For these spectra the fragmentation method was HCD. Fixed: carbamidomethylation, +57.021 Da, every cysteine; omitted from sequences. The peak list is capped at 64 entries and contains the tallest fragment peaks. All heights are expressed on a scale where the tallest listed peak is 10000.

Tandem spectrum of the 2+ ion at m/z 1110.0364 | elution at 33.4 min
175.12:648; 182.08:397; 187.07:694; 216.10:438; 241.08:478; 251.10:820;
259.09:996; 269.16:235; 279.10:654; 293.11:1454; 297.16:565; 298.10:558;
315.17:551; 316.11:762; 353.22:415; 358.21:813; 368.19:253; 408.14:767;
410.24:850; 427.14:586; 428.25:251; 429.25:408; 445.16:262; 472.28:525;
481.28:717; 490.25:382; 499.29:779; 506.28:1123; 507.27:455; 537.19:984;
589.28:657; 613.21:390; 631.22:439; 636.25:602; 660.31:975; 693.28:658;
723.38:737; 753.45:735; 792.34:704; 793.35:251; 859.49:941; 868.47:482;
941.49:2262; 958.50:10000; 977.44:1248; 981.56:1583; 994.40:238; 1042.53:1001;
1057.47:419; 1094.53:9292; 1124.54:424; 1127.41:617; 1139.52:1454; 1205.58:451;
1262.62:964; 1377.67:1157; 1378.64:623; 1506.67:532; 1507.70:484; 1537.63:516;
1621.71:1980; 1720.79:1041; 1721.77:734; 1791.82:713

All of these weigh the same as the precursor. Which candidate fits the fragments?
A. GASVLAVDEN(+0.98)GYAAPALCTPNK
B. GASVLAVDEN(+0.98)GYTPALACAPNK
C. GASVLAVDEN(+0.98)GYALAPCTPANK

GASVLAVDEN(+0.98)GYTPALACAPNK, labeled B.

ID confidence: 0.99
Fragment matches: b3 at 216.10 | b4-H2O at 297.16 | b4 at 315.17 | int(PALA) at 353.22 | y3 at 358.21 | b5-H2O at 410.24 | b5 at 428.25 | y4 at 429.25 | b6-H2O at 481.28 | b6 at 499.29 | y5 at 589.28 | y6 at 660.31 | y9 at 941.49 | y10 at 1042.53 | y11 at 1205.58 | y12 at 1262.62 | y13 at 1377.67 | y14 at 1506.67 | y15 at 1621.71 | y16 at 1720.79 | y17 at 1791.82